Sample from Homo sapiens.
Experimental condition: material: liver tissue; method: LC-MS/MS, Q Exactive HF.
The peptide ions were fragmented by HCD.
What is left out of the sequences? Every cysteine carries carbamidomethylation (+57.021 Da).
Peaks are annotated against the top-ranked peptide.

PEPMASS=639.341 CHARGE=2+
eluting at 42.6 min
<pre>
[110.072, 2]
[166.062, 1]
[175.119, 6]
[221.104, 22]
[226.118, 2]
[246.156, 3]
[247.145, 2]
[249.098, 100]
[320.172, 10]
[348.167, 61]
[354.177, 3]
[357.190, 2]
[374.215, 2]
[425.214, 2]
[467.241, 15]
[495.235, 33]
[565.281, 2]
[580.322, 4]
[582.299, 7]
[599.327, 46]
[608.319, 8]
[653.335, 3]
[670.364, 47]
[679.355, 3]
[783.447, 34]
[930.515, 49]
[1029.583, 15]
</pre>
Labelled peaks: 175.12 is y1 +R; 246.16 is y2 +A; 374.22 is y3 +Q; 599.33 is y5 +PQ; 670.36 is y6 +A; 783.45 is y7 +L; 930.52 is y8 +F; 1029.58 is y9 +V; 249.10 is b2 +[Gln->pyro-Glu]-QH; 348.17 is b3 +V; 495.24 is b4 +F; 608.32 is b5 +L; 679.36 is b6 +A; 357.19 is y3-NH3; 582.30 is y5-NH3; 653.34 is y6-NH3; 221.10 is a2; 320.17 is a3; 467.24 is a4; 580.32 is a5; 226.12 is int PQ; 247.15 is int VF; 354.18 is int PQQ; 425.21 is int APQQ; 110.07 is imm(H)
Likeliest peptide: [Gln->pyro-Glu]-QHVFLAPQQAR
Estimated probability: 99%
Modifications: cyclisation to pyroglutamate on the N-terminus
Formula: C58H88N18O15
Theoretical neutral mass: 1276.6677 Da
Matched intensity: 99%
Taxon: Homo sapiens
Neutral mass: 1276.667 Da